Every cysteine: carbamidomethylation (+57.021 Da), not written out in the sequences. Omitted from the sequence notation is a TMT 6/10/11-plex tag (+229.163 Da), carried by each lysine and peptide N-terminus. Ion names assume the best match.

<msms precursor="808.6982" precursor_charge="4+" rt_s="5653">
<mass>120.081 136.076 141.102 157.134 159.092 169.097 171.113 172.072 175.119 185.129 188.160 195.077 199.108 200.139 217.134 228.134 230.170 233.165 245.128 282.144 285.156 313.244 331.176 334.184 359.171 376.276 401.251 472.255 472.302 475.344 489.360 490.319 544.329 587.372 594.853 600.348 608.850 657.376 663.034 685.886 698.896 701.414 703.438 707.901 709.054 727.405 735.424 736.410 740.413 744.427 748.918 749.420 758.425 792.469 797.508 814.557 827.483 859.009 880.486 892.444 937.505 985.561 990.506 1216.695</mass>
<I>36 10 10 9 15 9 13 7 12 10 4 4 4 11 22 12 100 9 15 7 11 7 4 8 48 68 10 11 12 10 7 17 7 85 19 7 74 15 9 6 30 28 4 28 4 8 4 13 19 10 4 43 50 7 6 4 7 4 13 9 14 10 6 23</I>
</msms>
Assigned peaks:
- tag ion, 230.17
- y3, 587.37
- b7++, 608.85
- y1, 376.28
- b10++, 758.43
- int(PFN), 359.17
- b10-H2O++, 749.42
- immonium F, 120.08
- b9-H2O++, 698.90
- y4, 701.41
- b9++, 707.90
- b7, 1216.70
- int(PF-CO), 217.13
- y2, 490.32
- int(PF), 245.13
- b8++, 657.38
- b13++, 937.51
- int(IG), 171.11
- b12++, 880.49
- b4++, 472.30
- int(NL), 228.13
- int(PFNL), 472.26
- int(IGN), 285.16
- int(NL-CO), 200.14
- y7, 985.56
- int(GN), 172.07
- b6++, 544.33
- b3, 814.56
- int(PT), 199.11
Assignment: QKVEGSEPTTPFNLFIGNLNPNK - 90%
Calculated mass: 3230.7908 Da
Bond coverage: 14 of 22
Protein match: Nucleolin (Ncl, P09405)
Protein positions: 298-320
Organism: Mus musculus
Observed mass: 3230.764 Da

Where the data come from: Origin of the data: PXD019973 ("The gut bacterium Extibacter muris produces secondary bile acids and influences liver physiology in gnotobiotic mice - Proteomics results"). Species of origin: Mus musculus. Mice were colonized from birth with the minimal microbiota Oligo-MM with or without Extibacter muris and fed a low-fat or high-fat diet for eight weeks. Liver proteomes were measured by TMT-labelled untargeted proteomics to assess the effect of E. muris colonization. Conditions of this sample: material: liver. Digest: trypsin. Data acquired on Q Exactive HF.